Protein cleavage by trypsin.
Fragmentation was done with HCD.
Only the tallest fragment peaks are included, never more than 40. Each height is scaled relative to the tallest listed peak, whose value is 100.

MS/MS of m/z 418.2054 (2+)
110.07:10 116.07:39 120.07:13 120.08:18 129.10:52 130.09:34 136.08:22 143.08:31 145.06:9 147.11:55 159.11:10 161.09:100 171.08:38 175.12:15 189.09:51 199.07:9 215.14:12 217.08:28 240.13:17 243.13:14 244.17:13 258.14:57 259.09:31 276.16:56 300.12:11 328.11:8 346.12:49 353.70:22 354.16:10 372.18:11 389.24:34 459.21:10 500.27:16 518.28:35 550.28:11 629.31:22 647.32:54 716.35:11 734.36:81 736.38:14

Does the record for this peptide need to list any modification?
No modifications to list.

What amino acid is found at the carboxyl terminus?
That is lysine (K).

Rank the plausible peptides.
TSEEIEK
Assignment confidence: firm, 99%

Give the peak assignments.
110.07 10 unassigned
116.07 39 unassigned
120.07 13 unassigned
120.08 18 unassigned
129.10 52 y1-H2O
130.09 34 y1-NH3
136.08 22 unassigned
143.08 31 unassigned
145.06 9 unassigned
147.11 55 y1
159.11 10 unassigned
161.09 100 a2
171.08 38 b2-H2O
175.12 15 unassigned
189.09 51 b2
199.07 9 int(SE-H2O)
215.14 12 int(EI-CO)
217.08 28 int(SE)
240.13 17 unassigned
243.13 14 int(EI)
244.17 13 unassigned
258.14 57 y2-H2O
259.09 31 int(EE)
276.16 56 y2
300.12 11 b3-H2O
328.11 8 int(SEE-H2O)
346.12 49 int(SEE)
353.70 22 unassigned
354.16 10 unassigned
372.18 11 int(EEI)
389.24 34 y3
459.21 10 int(SEEI)
500.27 16 y4-H2O
518.28 35 y4
550.28 11 unassigned
629.31 22 y5-H2O
647.32 54 y5
716.35 11 y6-H2O
734.36 81 y6
736.38 14 unassigned

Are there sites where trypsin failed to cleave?
No missed cleavages.

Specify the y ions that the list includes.
y1, y2, y3, y4, y5 and y6.

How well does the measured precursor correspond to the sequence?
The calculated m/z is 418.2058, so the error is -1.0 ppm.